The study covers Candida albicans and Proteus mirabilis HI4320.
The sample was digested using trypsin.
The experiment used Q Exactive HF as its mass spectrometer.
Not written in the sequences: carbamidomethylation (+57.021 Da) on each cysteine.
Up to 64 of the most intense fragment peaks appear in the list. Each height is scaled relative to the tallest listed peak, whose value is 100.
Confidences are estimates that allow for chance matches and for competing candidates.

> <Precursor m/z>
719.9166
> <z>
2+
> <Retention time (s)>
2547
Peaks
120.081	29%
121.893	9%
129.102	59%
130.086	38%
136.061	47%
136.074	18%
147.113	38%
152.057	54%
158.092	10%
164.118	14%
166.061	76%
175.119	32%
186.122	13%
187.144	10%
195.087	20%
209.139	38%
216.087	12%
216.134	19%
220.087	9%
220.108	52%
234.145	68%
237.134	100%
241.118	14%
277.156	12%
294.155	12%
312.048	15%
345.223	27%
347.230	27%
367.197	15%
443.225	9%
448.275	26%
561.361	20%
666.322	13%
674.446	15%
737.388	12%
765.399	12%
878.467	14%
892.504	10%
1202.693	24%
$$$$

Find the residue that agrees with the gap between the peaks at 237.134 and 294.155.
That is a gap of 57.021, so it matches glycine (G) (residue mass 57.021).

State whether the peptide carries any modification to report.
The answer is no.

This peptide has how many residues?
It has 13 residues.

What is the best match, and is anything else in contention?
  VHGKDEVILTLSK	0.99

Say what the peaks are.
129.10 [y1-18] | 130.09 [y1-17] | 147.11 [y1] | 186.12 [int. GK] | 195.09 [int. HG] | 209.14 [a2] | 216.13 [y2-18] | 234.15 [y2] | 237.13 [b2] | 294.16 [b3] | 347.23 [y3] | 448.28 [y4] | 561.36 [y5] | 666.32 [b6] | 674.45 [y6] | 765.40 [b7] | 878.47 [b8] | 1202.69 [y11]